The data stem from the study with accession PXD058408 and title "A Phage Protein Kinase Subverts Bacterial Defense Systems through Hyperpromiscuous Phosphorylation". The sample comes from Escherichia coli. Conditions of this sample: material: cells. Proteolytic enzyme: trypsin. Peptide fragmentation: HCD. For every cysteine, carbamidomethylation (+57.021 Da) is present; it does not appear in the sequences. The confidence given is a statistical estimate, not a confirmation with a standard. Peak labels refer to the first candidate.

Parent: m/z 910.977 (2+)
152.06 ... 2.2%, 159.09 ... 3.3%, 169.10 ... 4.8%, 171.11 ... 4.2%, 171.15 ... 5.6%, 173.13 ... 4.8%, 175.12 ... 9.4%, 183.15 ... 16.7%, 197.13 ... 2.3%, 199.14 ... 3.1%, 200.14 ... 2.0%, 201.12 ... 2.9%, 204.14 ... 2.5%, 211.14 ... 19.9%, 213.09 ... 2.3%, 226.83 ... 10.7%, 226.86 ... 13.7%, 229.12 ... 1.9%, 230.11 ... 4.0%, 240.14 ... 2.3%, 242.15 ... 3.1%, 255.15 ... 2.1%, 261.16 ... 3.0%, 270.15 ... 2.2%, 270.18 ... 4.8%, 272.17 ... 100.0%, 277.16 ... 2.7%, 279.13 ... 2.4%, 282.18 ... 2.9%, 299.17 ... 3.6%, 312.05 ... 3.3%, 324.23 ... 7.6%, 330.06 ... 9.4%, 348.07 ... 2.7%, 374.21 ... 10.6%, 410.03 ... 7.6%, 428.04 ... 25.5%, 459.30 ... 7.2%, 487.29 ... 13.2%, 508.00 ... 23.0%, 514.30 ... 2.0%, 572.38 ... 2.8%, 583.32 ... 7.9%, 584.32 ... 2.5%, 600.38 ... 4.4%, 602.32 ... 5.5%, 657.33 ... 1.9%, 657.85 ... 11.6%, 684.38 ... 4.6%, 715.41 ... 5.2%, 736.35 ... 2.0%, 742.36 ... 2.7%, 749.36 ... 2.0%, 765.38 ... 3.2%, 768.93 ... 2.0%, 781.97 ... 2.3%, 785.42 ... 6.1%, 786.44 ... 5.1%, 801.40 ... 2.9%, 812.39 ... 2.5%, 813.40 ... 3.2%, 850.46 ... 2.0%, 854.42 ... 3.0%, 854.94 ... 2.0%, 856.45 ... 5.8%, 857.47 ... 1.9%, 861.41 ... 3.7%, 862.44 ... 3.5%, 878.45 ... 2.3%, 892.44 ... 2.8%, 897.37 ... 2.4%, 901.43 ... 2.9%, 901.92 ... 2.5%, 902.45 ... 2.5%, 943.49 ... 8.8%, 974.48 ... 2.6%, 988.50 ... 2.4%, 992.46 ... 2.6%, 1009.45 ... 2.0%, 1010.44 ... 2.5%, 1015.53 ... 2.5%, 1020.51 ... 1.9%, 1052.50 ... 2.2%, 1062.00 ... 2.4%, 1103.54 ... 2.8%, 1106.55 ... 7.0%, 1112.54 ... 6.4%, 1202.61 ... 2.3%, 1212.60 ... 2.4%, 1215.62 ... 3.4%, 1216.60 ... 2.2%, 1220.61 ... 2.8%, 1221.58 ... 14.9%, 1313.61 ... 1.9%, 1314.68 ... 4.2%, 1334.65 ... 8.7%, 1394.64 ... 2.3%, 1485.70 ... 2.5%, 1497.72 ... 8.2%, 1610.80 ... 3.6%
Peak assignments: 175.12 = y(1) | 272.17 = y(2) | 583.32 = y(5) | 785.42 = y(7) | 856.45 = y(8) | 943.49 = y(9) | 1106.55 = y(10) | 1221.58 = y(11) | 1334.65 = y(12) | 1497.72 = y(13) | 749.36 = y(13)++ | 1610.80 = y(14) | 211.14 = b(2) | 324.23 = b(3) | 487.29 = b(4) | 600.38 = b(5) | 715.41 = b(6) | 255.15 = y(2)-NH3 | 1220.61 = b(11)-H2O | 183.15 = a(2) | 459.30 = a(4) | 572.38 = a(5) | 197.13 = internal-PV | 201.12 = internal-LD-CO | 213.09 = internal-DP | 229.12 = internal-LD | 277.16 = internal-IY | 374.21 = internal-PIY | 602.32 = internal-PIYLD | 765.38 = internal-PIYLDY
Interpretation: LPIYLDYSATTPVDPR
Conf.: 99%
Modified residues: none
Intensity explained: 51%
Backbone bonds with an ion: 11 of 15
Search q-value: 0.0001
Organism: Escherichia coli